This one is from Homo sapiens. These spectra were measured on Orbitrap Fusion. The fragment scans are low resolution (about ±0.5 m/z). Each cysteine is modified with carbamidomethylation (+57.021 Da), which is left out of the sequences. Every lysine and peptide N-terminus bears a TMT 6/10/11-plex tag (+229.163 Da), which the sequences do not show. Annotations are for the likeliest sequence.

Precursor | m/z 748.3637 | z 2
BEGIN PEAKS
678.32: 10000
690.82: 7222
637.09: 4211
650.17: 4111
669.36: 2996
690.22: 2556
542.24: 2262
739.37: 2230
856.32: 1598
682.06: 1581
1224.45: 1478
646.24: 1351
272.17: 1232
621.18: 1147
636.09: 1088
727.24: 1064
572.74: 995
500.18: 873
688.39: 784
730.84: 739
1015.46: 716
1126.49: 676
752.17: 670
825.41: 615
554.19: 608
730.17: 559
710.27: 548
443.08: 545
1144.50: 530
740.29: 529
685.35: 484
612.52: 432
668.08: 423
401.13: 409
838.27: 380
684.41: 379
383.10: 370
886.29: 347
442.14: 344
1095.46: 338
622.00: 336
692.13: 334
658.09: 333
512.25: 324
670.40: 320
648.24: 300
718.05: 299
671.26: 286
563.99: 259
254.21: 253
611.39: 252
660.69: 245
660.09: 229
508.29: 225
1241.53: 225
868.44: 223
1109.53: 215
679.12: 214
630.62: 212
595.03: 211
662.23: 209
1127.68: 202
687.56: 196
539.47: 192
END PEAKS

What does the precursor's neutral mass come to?
The calculation (m/z − 1.00728) × 2 returns 1494.713 Da.

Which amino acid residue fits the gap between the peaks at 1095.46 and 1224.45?
The difference is 128.99, which corresponds to glutamate (E), residue mass 129.04.

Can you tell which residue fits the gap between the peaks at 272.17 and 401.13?
The peaks are 128.96 apart, matching glutamate (E) with residue mass 129.04.

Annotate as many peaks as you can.
272.17: y2 +PR
401.13: y3 +E
825.41: y6 +S[+79.9663]QE
542.24: b2 +RR
838.27: b4 +ES[+79.9663]
1095.46: b6 +QE
1224.45: b7 +E
254.21: y2-18
383.10: y3-18
512.25: y4-18
727.24: y6-98
856.32: y7-98
868.44: b5-98
1126.49: b7-98
739.37: precursor-18^2+
1127.68: b7-98 isotope

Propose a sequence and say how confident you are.
RRES[+79.9663]QEEPR
Reliability: 99%

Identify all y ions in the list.
y2, y3 and y6.

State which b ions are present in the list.
b2, b4, b6 and b7.

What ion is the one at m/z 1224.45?
m/z 1224.45 is b7: the first 7 residues (RRESQEE), charge 1+.